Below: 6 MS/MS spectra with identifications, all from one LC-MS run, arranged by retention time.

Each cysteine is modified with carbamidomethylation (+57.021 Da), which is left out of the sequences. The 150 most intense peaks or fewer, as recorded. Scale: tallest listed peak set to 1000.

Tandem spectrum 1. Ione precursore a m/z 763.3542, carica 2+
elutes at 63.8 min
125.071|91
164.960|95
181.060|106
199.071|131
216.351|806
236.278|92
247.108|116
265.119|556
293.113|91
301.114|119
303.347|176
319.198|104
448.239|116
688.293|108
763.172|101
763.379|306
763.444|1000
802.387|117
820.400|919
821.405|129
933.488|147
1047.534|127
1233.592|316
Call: EYADNLGTDVETAK [probable, 90%]
Calculated monoisotopic mass: 1524.6944 Da
Bonds covered: 6 of 13
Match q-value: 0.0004
Ion assignments: 820.400 y8+, 265.119 a2+, 1233.592 y12+, 933.488 y9+, 821.405 y8+ isotope, 1047.534 y10+, 301.114 internal-ADN, 802.387 y8-H2O+, 448.239 y4+, 688.293 b6-H2O+, 319.198 y3+, 293.113 b2+

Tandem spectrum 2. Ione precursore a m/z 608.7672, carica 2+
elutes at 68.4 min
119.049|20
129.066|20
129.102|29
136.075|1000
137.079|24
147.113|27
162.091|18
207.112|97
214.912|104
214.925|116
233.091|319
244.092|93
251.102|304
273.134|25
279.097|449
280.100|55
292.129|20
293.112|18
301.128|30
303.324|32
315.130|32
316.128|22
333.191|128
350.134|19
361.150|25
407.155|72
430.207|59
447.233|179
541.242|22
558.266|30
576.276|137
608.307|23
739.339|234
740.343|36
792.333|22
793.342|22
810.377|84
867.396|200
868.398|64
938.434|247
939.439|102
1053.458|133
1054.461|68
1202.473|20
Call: YDAGAYENWK [secure, 99%]
Calculated monoisotopic mass: 1215.5197 Da
Bonds covered: 9 of 9
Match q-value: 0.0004
Ion assignments: 136.075 Imm-Y, 279.097 b2+, 251.102 a2+, 938.434 y8+, 739.339 y5+, 867.396 y7+, 447.233 y3+, 576.276 y4+, 1053.458 y9+, 333.191 y2+, 939.439 y8+ isotope, 244.092 internal-EN, 810.377 y6+, 407.155 b4+, 1054.461 y9+ isotope, 868.398 y7+ isotope, 430.207 y3-NH3+, 280.100 b2+ isotope, 740.343 y5+ isotope, 315.130 internal-DAGA, 301.128 internal-NW, 558.266 y4-H2O+, 129.102 y1-H2O+, 147.113 y1+, 273.134 internal-NW-CO, 137.079 Imm-Y isotope, 292.129 internal-GAY, 129.066 internal-AG, 350.134 b3+, 293.112 internal-YE

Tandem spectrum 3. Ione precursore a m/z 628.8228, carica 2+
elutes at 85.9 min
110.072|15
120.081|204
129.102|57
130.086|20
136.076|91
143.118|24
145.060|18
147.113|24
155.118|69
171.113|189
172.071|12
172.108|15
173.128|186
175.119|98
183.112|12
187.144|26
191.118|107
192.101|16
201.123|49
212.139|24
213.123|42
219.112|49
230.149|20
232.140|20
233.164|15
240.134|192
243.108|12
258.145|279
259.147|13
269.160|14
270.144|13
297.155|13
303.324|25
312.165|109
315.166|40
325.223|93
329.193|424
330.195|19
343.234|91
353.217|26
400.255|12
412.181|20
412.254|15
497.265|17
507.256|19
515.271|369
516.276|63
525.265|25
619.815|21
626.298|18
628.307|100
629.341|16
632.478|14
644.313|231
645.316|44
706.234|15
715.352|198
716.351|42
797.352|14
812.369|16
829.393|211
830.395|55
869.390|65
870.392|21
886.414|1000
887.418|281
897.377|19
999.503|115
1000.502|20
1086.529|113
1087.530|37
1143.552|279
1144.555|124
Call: IGSIGNAEWPGR [secure, 99%]
Calculated monoisotopic mass: 1255.6309 Da
Bonds covered: 11 of 11
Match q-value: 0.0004
Ion assignments: 886.414 y8+, 329.193 y3+, 515.271 y4+, 887.418 y8+ isotope, 1143.552 y11+, 258.145 b3+, 644.313 y5+, 829.393 y7+, 715.352 y6+, 240.134 b3-H2O+, 171.113 b2+, 173.128 internal-SI-CO, 1144.555 y11+ isotope, 999.503 y9+, 1086.529 y10+, 312.165 y3-NH3+, 175.119 y1+, 869.390 y8-NH3+, 516.276 y4+ isotope, 830.395 y7+ isotope, 201.123 internal-SI, 645.316 y5+ isotope, 716.351 y6+ isotope, 315.166 internal-GSIG, 1087.530 y10+ isotope, 353.217 b4-H2O+, 525.265 b6-NH3+, 143.118 a2+, 870.392 y8-NH3+ isotope, 619.815 parent-H2O++, 1000.502 y9+ isotope, 232.140 y2+, 230.149 a3+, 330.195 y3+ isotope, 145.060 internal-GS, 626.298 y5-H2O+, 497.265 y4-H2O+, 812.369 y7-NH3+, 259.147 b3+ isotope, 243.108 internal-GNA, 172.071 internal-GN, 183.112 internal-SI-H2O

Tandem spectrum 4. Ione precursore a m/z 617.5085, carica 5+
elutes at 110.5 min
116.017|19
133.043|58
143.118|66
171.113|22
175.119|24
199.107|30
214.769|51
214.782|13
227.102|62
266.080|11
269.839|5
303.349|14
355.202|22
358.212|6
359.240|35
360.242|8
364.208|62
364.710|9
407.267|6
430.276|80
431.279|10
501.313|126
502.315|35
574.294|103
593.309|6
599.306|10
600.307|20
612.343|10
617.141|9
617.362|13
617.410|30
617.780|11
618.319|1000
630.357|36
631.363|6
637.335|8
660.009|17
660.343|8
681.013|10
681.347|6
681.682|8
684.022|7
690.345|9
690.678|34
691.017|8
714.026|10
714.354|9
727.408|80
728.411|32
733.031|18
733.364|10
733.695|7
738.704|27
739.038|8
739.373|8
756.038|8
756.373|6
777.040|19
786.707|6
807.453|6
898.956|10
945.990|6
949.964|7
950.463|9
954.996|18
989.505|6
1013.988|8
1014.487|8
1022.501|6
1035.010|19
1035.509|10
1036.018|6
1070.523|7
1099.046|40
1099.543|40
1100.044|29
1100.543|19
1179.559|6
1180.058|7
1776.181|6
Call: GISDLTDKKEILEEHSLCAGCPEAAALR [probable, 90%]
Calculated monoisotopic mass: 3082.5063 Da
Bonds covered: 12 of 27
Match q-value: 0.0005
Ion assignments: 501.313 y5+, 727.408 y7+, 430.276 y4+, 143.118 a2+, 227.102 internal-PE, 364.208 y7++, 133.043 Imm-C(cam), 1099.543 b20++ isotope, 1099.046 b20++, 630.357 y6+, 359.240 y3+, 502.315 y5+ isotope, 728.411 y7+ isotope, 199.107 internal-PE-CO, 1100.044 b20++ 2nd isotope, 175.119 y1+, 171.113 b2+, 355.202 y7-H2O++, 1035.010 b18++, 1100.543 b20++ 3rd isotope, 733.031 b20+++, 954.996 b17++, 612.343 y6-H2O+, 1035.509 b18++ isotope, 431.279 y4+ isotope, 714.026 b19+++, 733.364 b20+++ isotope, 599.306 b16+++, 714.354 b19+++ isotope, 364.710 y7++ isotope, 690.345 b18+++, 360.242 y3+ isotope, 733.695 b20+++ 2nd isotope, 1070.523 b19++, 1036.018 b18++ 2nd isotope, 631.363 y6+ isotope, 945.990 b17-H2O++

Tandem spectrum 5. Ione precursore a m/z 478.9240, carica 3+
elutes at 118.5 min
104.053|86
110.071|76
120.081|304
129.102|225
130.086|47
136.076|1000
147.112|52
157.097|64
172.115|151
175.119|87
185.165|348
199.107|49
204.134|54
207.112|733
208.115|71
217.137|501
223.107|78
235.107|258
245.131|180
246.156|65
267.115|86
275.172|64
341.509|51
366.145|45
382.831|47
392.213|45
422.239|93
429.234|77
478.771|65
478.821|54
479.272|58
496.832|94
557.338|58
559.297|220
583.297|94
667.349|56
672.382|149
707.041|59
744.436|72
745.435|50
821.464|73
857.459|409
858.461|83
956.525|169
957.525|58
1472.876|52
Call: AYMLVGQIHFAGK [secure, 99%]
Calculated monoisotopic mass: 1433.7489 Da
Bonds covered: 10 of 12
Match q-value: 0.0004
Ion assignments: 136.076 Imm-Y, 207.112 a2+, 217.137 internal-ML-CO, 857.459 y8+, 120.081 Imm-F, 235.107 b2+, 129.102 y1-H2O+, 559.297 y5+, 245.131 internal-ML, 956.525 y9+, 672.382 y6+, 422.239 y4+, 104.053 Imm-M, 858.461 y8+ isotope, 429.234 y8++, 110.071 Imm-H, 208.115 a2+ isotope, 157.097 internal-VG, 275.172 y3+, 957.525 y9+ isotope, 204.134 y2+, 147.112 y1+, 130.086 y1-NH3+, 392.213 y7-NH3++, 366.145 b3+

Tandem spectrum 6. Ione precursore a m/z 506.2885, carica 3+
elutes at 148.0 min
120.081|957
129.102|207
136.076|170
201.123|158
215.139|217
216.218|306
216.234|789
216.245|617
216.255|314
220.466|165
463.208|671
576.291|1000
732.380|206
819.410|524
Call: ITLASVLSGVICQR [probable, 90%]
Calculated monoisotopic mass: 1515.8443 Da
Bonds covered: 5 of 13
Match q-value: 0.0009
Ion assignments: 576.291 y4+, 463.208 y3+, 819.410 y7+, 215.139 b2+, 732.380 y6+, 201.123 internal-LS

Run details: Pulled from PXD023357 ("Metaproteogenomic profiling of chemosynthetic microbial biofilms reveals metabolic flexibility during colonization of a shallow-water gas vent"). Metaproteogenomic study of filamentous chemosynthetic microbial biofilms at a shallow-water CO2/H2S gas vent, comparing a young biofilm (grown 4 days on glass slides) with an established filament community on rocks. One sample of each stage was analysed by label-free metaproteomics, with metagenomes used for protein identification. The sample: organism: microbial mat metagenome (Epsilon- and Gammaproteobacteria); material: filamentous microbial biofilm; setting: shallow-water marine gas vent, about 3 m depth; extract: total protein, Laemmli buffer and urea, in-gel trypsin digest; method: label-free nanoLC-MS/MS, C18, Q Exactive HF, data-dependent acquisition. Protease: trypsin.